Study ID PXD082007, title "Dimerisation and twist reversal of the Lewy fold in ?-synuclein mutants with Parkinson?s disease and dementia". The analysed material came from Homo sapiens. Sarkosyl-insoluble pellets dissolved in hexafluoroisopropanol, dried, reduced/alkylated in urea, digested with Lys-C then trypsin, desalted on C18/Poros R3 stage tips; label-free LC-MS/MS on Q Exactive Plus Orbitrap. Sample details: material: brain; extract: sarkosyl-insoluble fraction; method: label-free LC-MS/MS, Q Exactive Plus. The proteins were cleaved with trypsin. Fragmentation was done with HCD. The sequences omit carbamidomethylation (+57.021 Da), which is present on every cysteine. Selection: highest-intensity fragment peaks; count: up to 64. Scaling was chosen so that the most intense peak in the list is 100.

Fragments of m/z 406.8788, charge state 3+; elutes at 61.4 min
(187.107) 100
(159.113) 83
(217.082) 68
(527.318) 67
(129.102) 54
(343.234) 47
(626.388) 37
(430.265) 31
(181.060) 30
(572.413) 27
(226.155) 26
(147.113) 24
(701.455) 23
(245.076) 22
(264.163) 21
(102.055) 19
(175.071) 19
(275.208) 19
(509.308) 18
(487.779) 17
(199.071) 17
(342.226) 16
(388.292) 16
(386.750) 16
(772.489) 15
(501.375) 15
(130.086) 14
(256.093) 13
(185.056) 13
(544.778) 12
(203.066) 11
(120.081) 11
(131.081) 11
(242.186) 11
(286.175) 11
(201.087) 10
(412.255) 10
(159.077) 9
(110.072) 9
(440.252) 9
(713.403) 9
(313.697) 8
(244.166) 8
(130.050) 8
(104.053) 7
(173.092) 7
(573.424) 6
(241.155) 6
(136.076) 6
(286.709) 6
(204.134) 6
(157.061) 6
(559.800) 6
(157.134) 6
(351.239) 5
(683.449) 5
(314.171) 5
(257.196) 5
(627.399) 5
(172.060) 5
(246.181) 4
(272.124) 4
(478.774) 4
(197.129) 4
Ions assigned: 147.113 y1 +K | 275.208 y2 +K | 388.292 y3 +L | 501.375 y4 +L | 572.413 y5 +A | 286.709 y5^2+ | 701.455 y6 +E | 772.489 y7 +A | 386.750 y7^2+ | 430.265 y8^2+ +S | 487.779 y9^2+ +D | 245.076 b2 +DE | 129.102 y1-H2O | 130.086 y1-NH3 | 257.196 y2-H2O | 683.449 y6-H2O | 342.226 y6-H2O^2+ | 478.774 y9-H2O^2+ | 217.082 a2 | 272.124 AEA internal | 314.171 EAL internal | 102.055 E immonium
Peptide call: DEDSAEALLKK
Probability: 99%
Modifications: none
Intensity explained: 37%
Protein match: Spectrin alpha chain, non-erythrocytic 1 (SPTAN1, Q13813)
Residues: 921-931
Neutral mass: 1217.615 Da